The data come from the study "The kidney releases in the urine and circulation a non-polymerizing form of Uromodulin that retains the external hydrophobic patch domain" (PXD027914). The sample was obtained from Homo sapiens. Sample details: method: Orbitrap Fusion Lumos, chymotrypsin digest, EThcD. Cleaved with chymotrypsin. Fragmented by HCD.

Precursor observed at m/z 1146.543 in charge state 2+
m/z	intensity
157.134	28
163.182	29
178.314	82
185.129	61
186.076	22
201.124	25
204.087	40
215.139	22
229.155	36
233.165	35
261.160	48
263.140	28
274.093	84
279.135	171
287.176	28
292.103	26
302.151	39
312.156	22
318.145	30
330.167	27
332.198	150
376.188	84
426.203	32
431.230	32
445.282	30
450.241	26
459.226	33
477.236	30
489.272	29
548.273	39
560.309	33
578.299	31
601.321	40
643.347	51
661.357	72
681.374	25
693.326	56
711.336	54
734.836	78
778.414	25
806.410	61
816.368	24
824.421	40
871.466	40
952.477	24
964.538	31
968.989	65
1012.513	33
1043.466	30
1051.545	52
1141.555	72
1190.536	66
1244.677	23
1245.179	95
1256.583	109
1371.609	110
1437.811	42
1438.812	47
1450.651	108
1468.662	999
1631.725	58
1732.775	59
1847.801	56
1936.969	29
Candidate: AIFLDTYPN(deam)DETTERVFPY [confident]
Mods: deamidation on N9
Monoisotopic mass: 2291.0634 Da
Intensity explained: 67%
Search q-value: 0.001
Neutral mass: 2291.071 Da
Assigned peaks: {"157.13": "a2", "185.13": "b2", "233.17": "int IF-CO", "261.16": "int IF", "279.14": "y2", "312.16": "int LDT-H2O", "330.17": "int LDT", "332.20": "b3", "376.19": "int FLD", "426.20": "y3", "445.28": "b4", "477.24": "int FLDT", "489.27": "int IFLD", "560.31": "b5", "643.35": "b6-H2O", "661.36": "b6", "681.37": "y5", "734.84": "y12++", "806.41": "b7-H2O", "816.37": "y13++", "824.42": "b7", "1012.51": "y8", "1141.56": "y9", "1256.58": "y10", "1371.61": "y11", "1450.65": "y12-H2O", "1468.66": "y12", "1631.73": "y13", "1732.78": "y14", "1847.80": "y15"}